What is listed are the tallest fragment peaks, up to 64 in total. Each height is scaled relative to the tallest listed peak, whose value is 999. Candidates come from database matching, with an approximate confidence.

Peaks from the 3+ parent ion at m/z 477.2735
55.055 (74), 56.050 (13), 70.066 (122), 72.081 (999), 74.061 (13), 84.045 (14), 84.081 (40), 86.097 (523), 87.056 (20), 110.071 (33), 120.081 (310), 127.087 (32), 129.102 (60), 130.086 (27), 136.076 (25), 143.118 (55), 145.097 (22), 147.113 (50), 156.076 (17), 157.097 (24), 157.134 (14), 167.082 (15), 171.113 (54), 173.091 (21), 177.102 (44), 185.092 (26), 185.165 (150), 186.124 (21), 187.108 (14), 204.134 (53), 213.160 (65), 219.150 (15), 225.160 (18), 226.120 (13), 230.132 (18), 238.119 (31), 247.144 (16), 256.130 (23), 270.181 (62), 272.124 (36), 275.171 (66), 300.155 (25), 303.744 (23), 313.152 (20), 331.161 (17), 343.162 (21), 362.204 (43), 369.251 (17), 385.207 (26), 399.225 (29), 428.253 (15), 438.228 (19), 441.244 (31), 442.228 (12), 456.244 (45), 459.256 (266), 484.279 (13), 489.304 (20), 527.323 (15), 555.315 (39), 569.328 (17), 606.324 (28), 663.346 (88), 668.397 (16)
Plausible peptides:
- VLADVGLVGFPSAGK, very high
Modified residues: none; Molecular formula: C66H108N16O19; Monoisotopic mass: 1428.7977 Da; Precursor mass error: +0.7 ppm; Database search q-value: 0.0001
Peak labels: y1 147.113, y1^2+ 74.061, y2 204.134, y3 275.171, y4 362.204, y5 459.256, y5^2+ 230.132, y6 606.324, y7 663.346, b2 213.160, b4 399.225, b6 555.315, b7 668.397, y1-H2O 129.102, y1-NH3 130.086, y2-H2O 186.124, y2-NH3 187.108, y4-NH3^2+ 173.091, y5-H2O 441.244, y5-NH3 442.228, a2 185.165, int. GL-CO 143.118, int. VG 157.097, int. PS-H2O 167.082, int. GL 171.113, int. PS 185.092, int. PSA-H2O 238.119, int. PSA 256.130, int. VGL 270.181, int. DVG 272.124, int. LAD 300.155, int. PSAG 313.152, int. ADVG 343.162, int. VGLV 369.251, int. DVGL 385.207, immonium P 70.066, immonium V 72.081, immonium K-NH3 84.081, immonium L/I 86.097, immonium F 120.081

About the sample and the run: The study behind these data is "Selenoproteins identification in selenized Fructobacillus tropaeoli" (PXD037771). The sample was taken from Fructobacillus tropaeoli. Proteolytic enzyme: trypsin. Acquisition: HCD on Q Exactive HF.